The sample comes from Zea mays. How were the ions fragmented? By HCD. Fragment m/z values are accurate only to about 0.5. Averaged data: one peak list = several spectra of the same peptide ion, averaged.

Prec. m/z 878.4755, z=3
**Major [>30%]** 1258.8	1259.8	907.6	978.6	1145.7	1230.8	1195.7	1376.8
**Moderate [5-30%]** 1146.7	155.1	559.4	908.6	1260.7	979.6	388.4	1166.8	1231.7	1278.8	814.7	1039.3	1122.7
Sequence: LAM(ox)QVSRPFVLPGATAATGFDVLQK
Confidence: very likely, 90%
Elemental formula: C119H193N31O34S; Calculated monoisotopic mass: 2632.4047 Da; Bonds covered: 7 of 24
Annotation: 1258.8 [b11], 1259.8 [b11 iso1], 907.6 [y8], 978.6 [y9], 1145.7 [b10], 1230.8 [a11], 1146.7 [b10 iso1], 559.4 [b5], 908.6 [y8 iso1], 979.6 [y9 iso1], 388.4 [y3], 1278.8 [y13]